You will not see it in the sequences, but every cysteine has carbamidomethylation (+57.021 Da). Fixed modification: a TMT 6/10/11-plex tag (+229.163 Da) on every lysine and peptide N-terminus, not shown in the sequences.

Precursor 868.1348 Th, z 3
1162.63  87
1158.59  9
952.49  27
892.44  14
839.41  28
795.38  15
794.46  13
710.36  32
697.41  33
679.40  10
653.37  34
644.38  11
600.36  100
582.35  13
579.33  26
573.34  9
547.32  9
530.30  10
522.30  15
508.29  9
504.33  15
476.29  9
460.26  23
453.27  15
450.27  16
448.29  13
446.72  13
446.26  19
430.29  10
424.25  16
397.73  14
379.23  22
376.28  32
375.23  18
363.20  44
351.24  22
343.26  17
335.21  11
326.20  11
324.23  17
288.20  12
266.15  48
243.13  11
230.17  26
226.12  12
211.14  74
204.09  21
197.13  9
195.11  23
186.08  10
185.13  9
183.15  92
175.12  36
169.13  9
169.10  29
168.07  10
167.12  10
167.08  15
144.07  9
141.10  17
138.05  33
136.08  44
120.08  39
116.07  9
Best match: LSTS[+79.9663]PPPPAIAVPLLEMGFSLR (prob. 0.65); LST[+79.9663]SPPPPAIAVPLLEMGFSLR (prob. 0.30)
The site of the modification is ambiguous.
Species: Homo sapiens
Fragment ions, assuming the first: 175.12 = y_1 | 288.20 = y_2 | 375.23 = y_3 | 522.30 = y_4 | 579.33 = y_5 | 710.36 = y_6 | 839.41 = y_7 | 952.49 = y_8 | 1162.63 = y_10 | 343.26 = b_1 | 430.29 = b_2 | 795.38 = b_5 | 892.44 = b_6 | 600.36 = b_4-H3PO4 | 697.41 = b_5-H3PO4 | 794.46 = b_6-H3PO4 | 266.15 = PPA internal | 324.23 = PLL internal | 363.20 = PPPA internal | 379.23 = PPAI internal | 450.27 = PPAIA internal | 453.27 = PLLE internal | 460.26 = PPPPA internal | 476.29 = PPPAI internal | 547.32 = PPPAIA internal | 573.34 = PPPPAI internal | 120.08 = immonium F | 230.17 = cleaved tag

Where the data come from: Organism(s): Homo sapiens. Sample details: strain: MCF-7; material: cells; mixed conditions: estrogen; estrogen plus rapamycin. Spectra from Q Exactive.